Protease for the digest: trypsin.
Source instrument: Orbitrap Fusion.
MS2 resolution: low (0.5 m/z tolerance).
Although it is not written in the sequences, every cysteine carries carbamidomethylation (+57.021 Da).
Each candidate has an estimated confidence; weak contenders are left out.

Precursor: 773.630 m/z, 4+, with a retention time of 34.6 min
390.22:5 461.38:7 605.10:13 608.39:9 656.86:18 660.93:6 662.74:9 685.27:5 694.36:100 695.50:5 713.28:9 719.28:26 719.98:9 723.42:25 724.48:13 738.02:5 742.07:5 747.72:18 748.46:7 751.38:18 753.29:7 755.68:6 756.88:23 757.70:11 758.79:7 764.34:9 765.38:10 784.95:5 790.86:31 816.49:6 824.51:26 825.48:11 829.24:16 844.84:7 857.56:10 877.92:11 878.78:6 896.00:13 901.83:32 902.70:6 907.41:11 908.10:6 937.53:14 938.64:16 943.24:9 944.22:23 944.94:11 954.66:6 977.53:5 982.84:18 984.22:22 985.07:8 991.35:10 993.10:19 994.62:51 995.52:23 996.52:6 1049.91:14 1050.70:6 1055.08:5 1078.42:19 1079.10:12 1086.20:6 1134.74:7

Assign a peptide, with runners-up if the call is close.
YDKEQHLWVAVDDNVATIGITDFAQDK (99%)

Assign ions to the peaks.
461.38: y4 | 605.10: y11++ or b15+++ | 608.39: y5 | 662.74: b17+++ | 719.28: b19+++ | 723.42: y6 | 724.48: y6 isotope | 738.02: y14-H2O++ | 790.86: b21+++ | 824.51: y7 | 825.48: y7 isotope | 857.56: b14++ | 901.83: b24+++ | 907.41: b15++ | 937.53: y8 | 977.53: y9-NH3 | 982.84: b26+++ | 984.22: b17-H2O++ | 993.10: b17++ | 994.62: y9 | 995.52: y9 isotope | 1049.91: b18++ | 1078.42: b19++ | 1134.74: b20++

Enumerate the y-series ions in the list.
y4, y5, y6, y7, y8 and y9.